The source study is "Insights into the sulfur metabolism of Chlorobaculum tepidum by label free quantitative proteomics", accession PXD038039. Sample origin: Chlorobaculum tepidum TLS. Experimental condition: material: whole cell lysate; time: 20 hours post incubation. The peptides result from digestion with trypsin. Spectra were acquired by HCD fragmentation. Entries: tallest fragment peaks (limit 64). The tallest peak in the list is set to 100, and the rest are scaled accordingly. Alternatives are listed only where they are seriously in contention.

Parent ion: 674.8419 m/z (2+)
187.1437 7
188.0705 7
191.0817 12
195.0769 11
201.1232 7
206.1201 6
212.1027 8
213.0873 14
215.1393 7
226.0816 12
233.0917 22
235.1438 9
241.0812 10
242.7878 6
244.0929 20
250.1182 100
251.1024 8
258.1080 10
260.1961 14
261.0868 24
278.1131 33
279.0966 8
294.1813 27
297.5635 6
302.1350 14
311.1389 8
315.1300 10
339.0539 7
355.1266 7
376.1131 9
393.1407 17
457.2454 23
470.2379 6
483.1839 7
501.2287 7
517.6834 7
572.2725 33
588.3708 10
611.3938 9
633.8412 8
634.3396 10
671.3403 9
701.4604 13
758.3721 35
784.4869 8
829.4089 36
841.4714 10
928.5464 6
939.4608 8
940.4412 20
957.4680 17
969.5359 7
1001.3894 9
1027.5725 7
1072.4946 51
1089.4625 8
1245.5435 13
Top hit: QENEM[Oxidation]LNTLIK
Probability: 90%
Other candidates: none
Modified residues: oxidation on M5; Elemental formula: C56H97N15O21S; Calculated mass: 1347.6704 Da; Share of listed intensity explained: 9%; Bonds covered: 4 of 10; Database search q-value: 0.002; Source protein: Vitamin B12-dependent ribonucleotide reductase (CT0578, Q8KEV4); Position in protein: 292-302; Taxon: Chlorobaculum tepidum
Peaks accounted for:
m/z 241.0812: b2-NH3
m/z 258.1080: b2
m/z 260.1961: y2
m/z 355.1266: b3-NH3
m/z 483.1839: b4-H2O
m/z 588.3708: y5
m/z 701.4604: y6
m/z 1027.5725: y9-CH4SO
Probably mixed in: NYDQASVDYFK, 2+, precursor 675.30. Ions: b2 278.1131, y2 294.1813, b3 393.1407, y3 457.2454, y4 572.2725, y5 671.3403, y6 758.3721, y7 829.4089, y8 957.4680, y9 1072.4946